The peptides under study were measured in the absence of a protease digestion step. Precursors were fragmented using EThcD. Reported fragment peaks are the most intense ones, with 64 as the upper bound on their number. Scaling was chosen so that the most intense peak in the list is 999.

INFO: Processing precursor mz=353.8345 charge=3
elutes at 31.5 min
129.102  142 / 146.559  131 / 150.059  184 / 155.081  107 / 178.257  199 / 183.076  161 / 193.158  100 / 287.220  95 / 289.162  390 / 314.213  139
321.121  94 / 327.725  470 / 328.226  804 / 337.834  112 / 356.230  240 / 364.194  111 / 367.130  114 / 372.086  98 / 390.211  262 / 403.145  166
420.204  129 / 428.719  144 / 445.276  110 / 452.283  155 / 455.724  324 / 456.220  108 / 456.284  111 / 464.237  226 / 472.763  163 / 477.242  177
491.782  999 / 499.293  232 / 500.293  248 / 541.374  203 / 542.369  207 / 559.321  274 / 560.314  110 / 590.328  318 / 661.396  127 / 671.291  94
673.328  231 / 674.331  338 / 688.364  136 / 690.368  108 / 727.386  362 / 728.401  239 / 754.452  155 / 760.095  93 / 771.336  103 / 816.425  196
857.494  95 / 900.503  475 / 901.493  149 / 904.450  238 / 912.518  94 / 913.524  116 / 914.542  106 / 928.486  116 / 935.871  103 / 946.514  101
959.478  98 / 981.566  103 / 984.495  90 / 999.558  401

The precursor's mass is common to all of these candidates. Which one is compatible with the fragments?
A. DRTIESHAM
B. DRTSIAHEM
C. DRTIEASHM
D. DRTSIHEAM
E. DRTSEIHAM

Option D, DRTSIHEAM.

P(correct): 0.99
Labelled peaks: 289.162: c2+, 727.386: c6+, 455.724: b8++, 590.328: c5+, 390.211: c3+, 464.237: c8++, 150.059: y1+, 477.242: c4+, 428.719: c7++, 420.204: b7++, 364.194: c6++, 671.291: z6+